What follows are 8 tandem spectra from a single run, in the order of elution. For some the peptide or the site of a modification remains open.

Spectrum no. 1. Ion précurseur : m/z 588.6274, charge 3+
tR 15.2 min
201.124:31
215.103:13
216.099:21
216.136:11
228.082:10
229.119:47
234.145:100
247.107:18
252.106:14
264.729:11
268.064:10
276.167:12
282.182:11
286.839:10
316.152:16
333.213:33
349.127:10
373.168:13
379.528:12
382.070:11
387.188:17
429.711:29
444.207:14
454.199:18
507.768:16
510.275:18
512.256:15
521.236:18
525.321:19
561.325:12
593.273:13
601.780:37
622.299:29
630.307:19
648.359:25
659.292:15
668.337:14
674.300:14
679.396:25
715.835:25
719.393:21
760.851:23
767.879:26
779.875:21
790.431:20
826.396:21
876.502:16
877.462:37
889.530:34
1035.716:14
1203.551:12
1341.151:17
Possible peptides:
1. LDYKNDHSAASLDVSK selected as M+1 0.99
Share of listed intensity explained: 51%
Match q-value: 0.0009
Order not fixed by the main ion series: L1-D2, Y3-K4, N5-D6, L12-D13, S15-K16
Peak identities:
  234.15 y2
  333.21 y3
  561.33 y5
  648.36 y6
  719.39 y7
  790.43 y8
  877.46 y9
  507.77 y10++
  622.30 y12++
  767.88 y14++
  512.26 y14+++
  229.12 b2
  601.78 b11++
  715.84 b13++
  216.14 y2-H2O
  201.12 a2
  215.10 int. DV
  316.15 int. SLD
  387.19 int. ASLD
  521.24 int. DYKN

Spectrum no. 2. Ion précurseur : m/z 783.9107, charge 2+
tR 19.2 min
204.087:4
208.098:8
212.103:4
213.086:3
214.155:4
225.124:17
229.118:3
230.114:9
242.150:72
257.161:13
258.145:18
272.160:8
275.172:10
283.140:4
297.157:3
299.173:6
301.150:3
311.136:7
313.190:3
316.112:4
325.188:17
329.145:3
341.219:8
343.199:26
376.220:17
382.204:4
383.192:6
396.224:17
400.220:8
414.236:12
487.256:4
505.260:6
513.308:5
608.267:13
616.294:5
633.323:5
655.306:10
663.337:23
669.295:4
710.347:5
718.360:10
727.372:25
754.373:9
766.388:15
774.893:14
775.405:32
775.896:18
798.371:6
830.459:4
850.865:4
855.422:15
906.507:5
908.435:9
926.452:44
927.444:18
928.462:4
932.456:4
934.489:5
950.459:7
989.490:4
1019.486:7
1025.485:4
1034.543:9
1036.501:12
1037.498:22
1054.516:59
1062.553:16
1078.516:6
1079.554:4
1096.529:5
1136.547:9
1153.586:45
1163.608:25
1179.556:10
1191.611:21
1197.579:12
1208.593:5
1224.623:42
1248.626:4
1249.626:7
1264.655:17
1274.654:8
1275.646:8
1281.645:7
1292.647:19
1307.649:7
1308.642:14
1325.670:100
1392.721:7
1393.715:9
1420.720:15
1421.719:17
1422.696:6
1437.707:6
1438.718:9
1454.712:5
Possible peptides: unassigned

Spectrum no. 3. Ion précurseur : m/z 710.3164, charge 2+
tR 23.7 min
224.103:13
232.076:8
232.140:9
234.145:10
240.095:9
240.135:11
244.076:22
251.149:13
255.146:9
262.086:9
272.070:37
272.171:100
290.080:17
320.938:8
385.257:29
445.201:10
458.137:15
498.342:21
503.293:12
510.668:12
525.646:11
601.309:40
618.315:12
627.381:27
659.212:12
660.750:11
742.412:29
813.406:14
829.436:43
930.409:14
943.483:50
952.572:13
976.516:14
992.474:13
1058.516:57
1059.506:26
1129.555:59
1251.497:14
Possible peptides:
1. EC[Carbamidomethyl]ADNSDELLPR selected as M+1 0.99
Share of listed intensity explained: 63%
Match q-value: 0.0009
Order not fixed by the main ion series: E1-C2, P11-R12
Peak identities:
  272.17 y2
  385.26 y3
  498.34 y4
  627.38 y5
  742.41 y6
  829.44 y7
  943.48 y8
  1058.52 y9
  1129.56 y10
  290.08 b2
  255.15 y2-NH3
  272.07 b2-H2O
  458.14 b4-H2O
  659.21 b6-H2O
  262.09 a2
  232.08 int. C[Carbamidomethyl]A

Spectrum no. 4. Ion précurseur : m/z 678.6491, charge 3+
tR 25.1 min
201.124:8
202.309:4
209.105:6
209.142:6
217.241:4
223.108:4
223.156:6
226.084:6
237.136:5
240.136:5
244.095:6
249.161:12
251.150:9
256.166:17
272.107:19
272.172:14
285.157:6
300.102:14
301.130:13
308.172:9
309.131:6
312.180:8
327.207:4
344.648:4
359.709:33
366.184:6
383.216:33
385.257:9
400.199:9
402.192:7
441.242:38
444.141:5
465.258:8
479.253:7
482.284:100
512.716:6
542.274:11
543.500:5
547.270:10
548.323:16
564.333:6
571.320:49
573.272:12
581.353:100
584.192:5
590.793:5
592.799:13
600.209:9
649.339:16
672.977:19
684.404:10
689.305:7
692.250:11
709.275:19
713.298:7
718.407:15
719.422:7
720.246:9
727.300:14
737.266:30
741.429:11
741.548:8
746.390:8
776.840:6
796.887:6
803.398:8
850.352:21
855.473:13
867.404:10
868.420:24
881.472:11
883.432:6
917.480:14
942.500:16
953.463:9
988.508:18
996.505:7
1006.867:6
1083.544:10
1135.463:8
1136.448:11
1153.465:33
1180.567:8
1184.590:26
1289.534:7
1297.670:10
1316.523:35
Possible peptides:
1. C[Pyro-carbamidomethyl]GVENGHLTSDYHVVAHR 0.70
2. something unlisted 0.30
Peak identities:
  312.18 y2
  383.22 y3
  482.28 y4
  581.35 y5
  718.41 y6
  359.71 y6++
  881.47 y7
  441.24 y7++
  996.51 y8
  1083.54 y9
  542.27 y9++
  1184.59 y10
  592.80 y10++
  1297.67 y11
  649.34 y11++
  746.39 y13++
  803.40 y14++
  300.10 b3
  600.21 b6
  737.27 b7
  850.35 b8
  1153.47 b11
  1316.52 b12
  727.30 b13++
  776.84 b14++
  366.18 y3-NH3
  465.26 y4-NH3
  564.33 y5-NH3
  720.25 b7-NH3
  1135.46 b11-H2O
  1136.45 b11-NH3
  272.11 a3
  709.28 a7
  672.98 precursor-NH3+++
  209.11 int. AH
  209.14 int. HV-CO
  223.16 int. HL-CO
  226.08 int. EN-H2O
  237.14 int. HV
  244.10 int. EN
  251.15 int. HL
  301.13 int. YH
  308.17 int. GHL
  309.13 int. NGH
  400.20 int. YHV

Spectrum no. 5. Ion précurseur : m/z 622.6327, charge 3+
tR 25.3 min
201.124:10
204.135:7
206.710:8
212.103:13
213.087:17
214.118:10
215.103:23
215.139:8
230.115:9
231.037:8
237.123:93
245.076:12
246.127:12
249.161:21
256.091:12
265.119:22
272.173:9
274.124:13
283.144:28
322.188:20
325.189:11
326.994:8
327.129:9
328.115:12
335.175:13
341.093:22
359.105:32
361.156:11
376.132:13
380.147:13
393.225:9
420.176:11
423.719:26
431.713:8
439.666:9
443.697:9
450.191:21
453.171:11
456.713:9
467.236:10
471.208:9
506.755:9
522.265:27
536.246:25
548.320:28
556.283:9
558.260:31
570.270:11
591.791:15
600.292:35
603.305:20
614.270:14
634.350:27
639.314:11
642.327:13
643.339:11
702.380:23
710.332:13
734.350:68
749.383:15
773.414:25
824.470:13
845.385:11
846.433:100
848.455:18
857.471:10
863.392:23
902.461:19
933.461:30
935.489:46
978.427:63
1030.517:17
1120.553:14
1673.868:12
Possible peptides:
1. QSC[Carbamidomethyl]IVGTWSPDEKTTR selected as M+1 0.90
Share of listed intensity explained: 20%
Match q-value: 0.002
Order not fixed by the main ion series: Q1-C3, I4-V5, G6-W8, E12-R16
Peak identities:
  634.35 y5
  749.38 y6
  846.43 y7
  423.72 y7++
  933.46 y8
  467.24 y8++
  639.31 y11++
  376.13 b3
  359.11 b3-NH3
  471.21 b4-H2O
  570.27 b5-H2O

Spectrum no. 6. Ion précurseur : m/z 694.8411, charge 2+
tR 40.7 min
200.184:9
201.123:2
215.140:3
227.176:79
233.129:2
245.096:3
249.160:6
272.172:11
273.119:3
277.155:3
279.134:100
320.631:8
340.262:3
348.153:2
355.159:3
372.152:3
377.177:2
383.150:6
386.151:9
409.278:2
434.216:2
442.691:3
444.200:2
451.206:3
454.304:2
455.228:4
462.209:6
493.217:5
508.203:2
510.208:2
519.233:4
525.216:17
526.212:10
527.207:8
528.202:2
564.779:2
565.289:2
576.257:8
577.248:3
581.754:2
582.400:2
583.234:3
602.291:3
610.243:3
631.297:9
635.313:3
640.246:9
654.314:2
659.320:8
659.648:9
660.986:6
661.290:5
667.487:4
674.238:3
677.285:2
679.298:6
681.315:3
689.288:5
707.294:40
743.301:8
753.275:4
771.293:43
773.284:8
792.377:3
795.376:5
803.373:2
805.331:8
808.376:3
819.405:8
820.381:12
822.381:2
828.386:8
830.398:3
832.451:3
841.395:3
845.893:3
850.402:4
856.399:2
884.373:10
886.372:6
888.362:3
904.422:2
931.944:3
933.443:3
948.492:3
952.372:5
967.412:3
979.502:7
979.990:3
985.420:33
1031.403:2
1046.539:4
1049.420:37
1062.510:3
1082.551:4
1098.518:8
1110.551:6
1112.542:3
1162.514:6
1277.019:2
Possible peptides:
1. LLLPM[Oxidation]GSHGGMPY 0.99
Share of listed intensity explained: 43%
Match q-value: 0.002
Order not fixed by the main ion series: G6-G10, P12-Y13
Peak identities:
  279.13 y2
  805.33 y8
  952.37 y9
  1049.42 y10
  525.22 y10++
  1162.51 y11
  581.75 y11++
  227.18 b2
  340.26 b3
  979.50 b10
  1110.55 b11
  985.42 y10-CH4SO
  1031.40 y10-H2O
  493.22 y10-CH4SO++
  1082.55 a11
  383.15 int. HGGM
  526.21 int. PM[Oxidation]GSH
  583.23 int. PM[Oxidation]GSHG

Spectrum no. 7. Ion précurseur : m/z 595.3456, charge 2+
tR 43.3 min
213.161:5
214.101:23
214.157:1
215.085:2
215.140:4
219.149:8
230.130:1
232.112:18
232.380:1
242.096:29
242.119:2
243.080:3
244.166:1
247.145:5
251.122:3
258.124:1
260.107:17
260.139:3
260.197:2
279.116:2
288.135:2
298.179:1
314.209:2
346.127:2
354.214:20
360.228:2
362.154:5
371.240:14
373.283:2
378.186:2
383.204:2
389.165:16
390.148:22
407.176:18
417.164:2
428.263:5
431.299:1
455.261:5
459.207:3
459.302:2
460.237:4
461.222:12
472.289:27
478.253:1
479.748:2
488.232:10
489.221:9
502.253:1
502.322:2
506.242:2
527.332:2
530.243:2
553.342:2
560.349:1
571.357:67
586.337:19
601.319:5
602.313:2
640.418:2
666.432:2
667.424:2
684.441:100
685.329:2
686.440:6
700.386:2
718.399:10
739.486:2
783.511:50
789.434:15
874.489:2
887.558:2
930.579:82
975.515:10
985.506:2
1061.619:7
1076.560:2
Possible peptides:
1. QMFVIVTPVR 0.99
Share of listed intensity explained: 80%
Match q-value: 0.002
Order not fixed by the main ion series: P8-R10
Peak identities:
  371.24 y3
  472.29 y4
  571.36 y5
  684.44 y6
  783.51 y7
  930.58 y8
  1061.62 y9
  260.11 b2
  407.18 b3
  506.24 b4
  718.40 b6
  354.21 y3-NH3
  455.26 y4-NH3
  553.34 y5-H2O
  666.43 y6-H2O
  242.10 b2-H2O
  243.08 b2-NH3
  389.17 b3-H2O
  390.15 b3-NH3
  488.23 b4-H2O
  489.22 b4-NH3
  601.32 b5-H2O
  700.39 b6-H2O
  232.11 a2
  586.34 precursor-H2O++
  213.16 int. VI
  219.15 int. FV-CO
  247.15 int. FV
  251.12 int. MF-CO
  279.12 int. MF
  298.18 int. VTP
  314.21 int. IVT
  360.23 int. FVI
  378.19 int. MFV

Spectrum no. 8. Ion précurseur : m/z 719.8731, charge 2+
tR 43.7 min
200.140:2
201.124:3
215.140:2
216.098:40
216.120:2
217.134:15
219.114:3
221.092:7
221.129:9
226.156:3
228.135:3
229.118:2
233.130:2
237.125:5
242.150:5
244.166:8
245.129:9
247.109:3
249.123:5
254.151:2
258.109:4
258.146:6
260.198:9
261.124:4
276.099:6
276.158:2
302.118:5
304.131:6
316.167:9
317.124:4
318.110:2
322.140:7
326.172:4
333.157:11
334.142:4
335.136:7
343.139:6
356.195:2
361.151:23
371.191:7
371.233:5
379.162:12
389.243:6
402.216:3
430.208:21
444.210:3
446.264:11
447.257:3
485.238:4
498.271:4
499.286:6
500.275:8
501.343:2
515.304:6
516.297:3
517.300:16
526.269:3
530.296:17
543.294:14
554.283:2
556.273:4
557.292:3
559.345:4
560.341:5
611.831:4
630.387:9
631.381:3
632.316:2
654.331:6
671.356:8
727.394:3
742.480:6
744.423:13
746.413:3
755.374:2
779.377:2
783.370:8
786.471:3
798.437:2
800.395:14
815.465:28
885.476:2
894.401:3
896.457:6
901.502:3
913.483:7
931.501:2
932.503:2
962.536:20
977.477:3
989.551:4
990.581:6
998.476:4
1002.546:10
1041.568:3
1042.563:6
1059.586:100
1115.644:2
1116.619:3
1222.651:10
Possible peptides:
1. NTYPFANIQELK selected as M+1 0.99
Share of listed intensity explained: 63%
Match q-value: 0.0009
Order not fixed by the main ion series: N1-T2, L11-K12
Peak identities:
  260.20 y2
  389.24 y3
  517.30 y4
  630.39 y5
  744.42 y6
  815.47 y7
  962.54 y8
  1059.59 y9
  530.30 y9++
  1222.65 y10
  611.83 y10++
  216.10 b2
  379.16 b3
  371.23 y3-H2O
  499.29 y4-H2O
  500.28 y4-NH3
  727.39 y6-NH3
  798.44 y7-NH3
  1041.57 y9-H2O
  1042.56 y9-NH3
  361.15 b3-H2O
  200.14 int. NI-CO
  217.13 int. PF-CO
  219.11 int. FA
  228.14 int. NI
  233.13 int. YP-CO
  242.15 int. IQ
  245.13 int. PF
  258.11 int. QE
  261.12 int. YP
  316.17 int. PFA
  333.16 int. FAN
  356.20 int. NIQ
  371.19 int. IQE
  430.21 int. PFAN
  485.24 int. NIQE
  543.29 int. PFANI
  671.36 int. PFANIQ

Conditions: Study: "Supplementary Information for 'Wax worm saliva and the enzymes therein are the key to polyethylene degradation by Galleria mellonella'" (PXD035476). The sample comes from Galleria mellonella. Enzyme: trypsin. The mass spectrometer used for acquisition was Q Exactive HF.